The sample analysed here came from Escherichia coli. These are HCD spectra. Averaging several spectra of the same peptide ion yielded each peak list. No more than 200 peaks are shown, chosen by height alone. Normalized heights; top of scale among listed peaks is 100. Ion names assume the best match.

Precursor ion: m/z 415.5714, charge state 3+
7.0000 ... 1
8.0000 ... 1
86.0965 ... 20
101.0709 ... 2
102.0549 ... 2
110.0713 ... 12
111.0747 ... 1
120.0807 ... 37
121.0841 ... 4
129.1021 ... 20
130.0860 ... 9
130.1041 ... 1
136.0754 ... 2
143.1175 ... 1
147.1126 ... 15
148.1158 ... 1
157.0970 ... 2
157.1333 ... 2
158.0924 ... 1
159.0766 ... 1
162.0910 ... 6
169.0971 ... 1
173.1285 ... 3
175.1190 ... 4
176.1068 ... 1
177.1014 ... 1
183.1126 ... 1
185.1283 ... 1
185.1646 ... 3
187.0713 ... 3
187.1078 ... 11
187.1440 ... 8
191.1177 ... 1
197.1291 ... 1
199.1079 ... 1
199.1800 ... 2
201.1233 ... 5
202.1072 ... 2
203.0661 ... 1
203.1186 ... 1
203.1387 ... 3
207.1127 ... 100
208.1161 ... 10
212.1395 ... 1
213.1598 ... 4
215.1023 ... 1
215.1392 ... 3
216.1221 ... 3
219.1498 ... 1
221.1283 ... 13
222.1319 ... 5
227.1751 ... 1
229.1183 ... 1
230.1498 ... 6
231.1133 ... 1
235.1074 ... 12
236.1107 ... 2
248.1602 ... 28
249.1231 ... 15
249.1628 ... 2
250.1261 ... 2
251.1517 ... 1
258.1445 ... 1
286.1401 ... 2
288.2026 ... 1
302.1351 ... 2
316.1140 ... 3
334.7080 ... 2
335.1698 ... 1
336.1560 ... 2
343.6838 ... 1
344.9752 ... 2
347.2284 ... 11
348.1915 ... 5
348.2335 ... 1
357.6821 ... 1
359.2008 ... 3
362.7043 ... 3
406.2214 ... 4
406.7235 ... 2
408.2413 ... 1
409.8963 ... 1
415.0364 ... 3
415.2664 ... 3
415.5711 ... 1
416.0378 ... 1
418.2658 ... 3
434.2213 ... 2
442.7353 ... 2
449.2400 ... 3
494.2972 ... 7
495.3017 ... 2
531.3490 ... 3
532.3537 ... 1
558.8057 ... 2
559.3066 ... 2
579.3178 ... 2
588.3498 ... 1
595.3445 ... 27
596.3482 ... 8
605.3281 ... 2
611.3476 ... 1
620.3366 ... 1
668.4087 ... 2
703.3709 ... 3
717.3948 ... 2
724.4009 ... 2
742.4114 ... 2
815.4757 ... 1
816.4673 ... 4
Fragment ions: y1 +K (147.1126), y2 +T (248.1602), y4 +GL (418.2658), y5 +L (531.3490), y6 +H (668.4087), y6^2 (334.7080), y7 +F (815.4757), y7^2 (408.2413), y10^2 +SDV (558.8057), b6^2 (357.6821), b8^2 +LG (442.7353), y1-H2O (129.1021), y1-NH3 (130.0860), y2-H2O (230.1498), y4-NH3^2 (201.1233), b2-NH3 (199.1079), b8-NH3^2 (434.2213), precursor-NH3^3 (409.8963), precursor^3 (415.5711), internal DV-CO (187.1078), internal LT-CO (187.1440), internal LT-H2O (197.1291), internal SD (203.0661), internal DV (215.1023), internal LT (215.1392), internal HL (251.1517), internal SDV (302.1351), imm(L/I) (86.0965), imm(H) (110.0713), imm(F) (120.0807), imm(H) isotope (111.0747), imm(F) isotope (121.0841), y1-H2O isotope (130.1041), y1 isotope (148.1158), y2 isotope (249.1628), y5 isotope (532.3537), y10^2 isotope (559.3066)
What it could be:
1. KSDVFHLGLTK [very strong, 99%]
Mods: none
Chemical formula: C57H93N15O16
Monoisotopic mass: 1243.6925 Da
Explained intensity: 39%
Species: Escherichia coli